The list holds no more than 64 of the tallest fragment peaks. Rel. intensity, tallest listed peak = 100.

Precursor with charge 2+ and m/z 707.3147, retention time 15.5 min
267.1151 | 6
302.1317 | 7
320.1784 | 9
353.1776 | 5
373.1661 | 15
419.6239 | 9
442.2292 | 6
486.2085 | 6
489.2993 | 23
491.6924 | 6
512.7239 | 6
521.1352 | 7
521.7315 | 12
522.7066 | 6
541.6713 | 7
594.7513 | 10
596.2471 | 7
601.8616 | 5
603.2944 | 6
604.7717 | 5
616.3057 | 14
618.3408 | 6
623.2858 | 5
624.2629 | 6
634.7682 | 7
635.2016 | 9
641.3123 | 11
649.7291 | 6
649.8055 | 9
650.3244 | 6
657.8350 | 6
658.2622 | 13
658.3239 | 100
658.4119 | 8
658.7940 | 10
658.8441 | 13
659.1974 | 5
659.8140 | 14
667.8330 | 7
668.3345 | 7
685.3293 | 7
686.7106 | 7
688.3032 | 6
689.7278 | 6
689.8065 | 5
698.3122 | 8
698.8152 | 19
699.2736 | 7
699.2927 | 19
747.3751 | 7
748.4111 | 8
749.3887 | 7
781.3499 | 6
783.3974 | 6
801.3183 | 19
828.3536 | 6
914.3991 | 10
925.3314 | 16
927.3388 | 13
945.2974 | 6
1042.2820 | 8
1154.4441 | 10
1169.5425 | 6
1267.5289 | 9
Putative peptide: VRES[Phospho]DEETQIK [secure, 99%]
Mods: phosphorylation on S4; Calculated monoisotopic mass: 1412.6185 Da; Intensity explained: 31%; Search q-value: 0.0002; Species: Homo sapiens; Observed mass: 1412.615 Da; Order not fixed by the main ion series: V1-D5, T8-Q9
Fragment ions:
- y4+, 489.2993
- y5+, 618.3408
- precursor-H3PO4++, 658.3239
- precursor-H2O++, 698.3122
- precursor-NH3++, 698.8152
- y6+, 747.3751
- b7+, 925.3314
- b9+, 1154.4441
- b10-H3PO4+, 1169.5425
- b10+, 1267.5289

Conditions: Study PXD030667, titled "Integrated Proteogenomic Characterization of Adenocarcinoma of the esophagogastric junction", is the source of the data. The sample material stems from Homo sapiens. The enzyme used for digestion was trypsin. Tandem mass spectra were obtained on autoflex.